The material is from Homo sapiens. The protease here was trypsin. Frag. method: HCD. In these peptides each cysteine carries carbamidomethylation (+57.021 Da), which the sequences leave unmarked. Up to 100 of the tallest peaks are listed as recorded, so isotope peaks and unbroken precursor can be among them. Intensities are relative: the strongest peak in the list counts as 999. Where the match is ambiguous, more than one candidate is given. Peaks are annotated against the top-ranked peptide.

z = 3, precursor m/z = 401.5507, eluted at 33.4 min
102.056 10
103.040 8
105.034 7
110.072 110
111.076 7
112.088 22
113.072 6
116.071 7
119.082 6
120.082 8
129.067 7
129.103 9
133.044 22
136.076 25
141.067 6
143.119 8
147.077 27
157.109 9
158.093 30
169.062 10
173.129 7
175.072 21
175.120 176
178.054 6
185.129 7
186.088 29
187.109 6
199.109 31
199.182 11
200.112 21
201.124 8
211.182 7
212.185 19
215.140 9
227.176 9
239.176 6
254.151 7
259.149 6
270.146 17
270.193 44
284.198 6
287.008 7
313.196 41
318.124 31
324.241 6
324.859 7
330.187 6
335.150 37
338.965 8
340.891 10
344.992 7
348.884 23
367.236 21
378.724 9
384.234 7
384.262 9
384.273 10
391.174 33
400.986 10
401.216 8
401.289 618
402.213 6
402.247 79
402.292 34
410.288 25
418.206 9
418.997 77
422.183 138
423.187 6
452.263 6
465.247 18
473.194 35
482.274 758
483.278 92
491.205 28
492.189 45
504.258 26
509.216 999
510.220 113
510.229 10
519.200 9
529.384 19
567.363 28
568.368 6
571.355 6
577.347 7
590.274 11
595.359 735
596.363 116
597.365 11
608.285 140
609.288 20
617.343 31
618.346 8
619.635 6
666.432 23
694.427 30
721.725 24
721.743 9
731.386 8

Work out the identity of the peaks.
* 175.120 = y1 +R
* 335.150 = y2 +C
* 422.183 = y3 +S
* 509.216 = y4 +S
* 608.285 = y5 +V
* 270.193 = b2 +RL
* 482.274 = b4 +PD
* 595.359 = b5 +L
* 694.427 = b6 +V
* 157.109 = y1-18
* 158.093 = y1-17
* 318.124 = y2-17
* 491.205 = y4-18
* 492.189 = y4-17
* 590.274 = y5-18
* 465.247 = b4-17
* 577.347 = b5-18
* 567.363 = a5
* 666.432 = a6
* 147.077 = int SS-28
* 175.072 = int SS
* 187.109 = int VS
* 112.088 = imm. R-17
* 133.044 = imm. C(cam)
* 423.187 = y3 iso1
* 483.278 = b4 iso1
* 510.220 = y4 iso1
* 568.368 = a5 iso1
* 596.363 = b5 iso1
* 597.365 = b5 iso2
* 609.288 = y5 iso1

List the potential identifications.
RLPDLVSSCR
Confidence: 99%
Alternative assignments: none

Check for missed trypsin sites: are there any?
No cut occurred after R1, so the count is 1.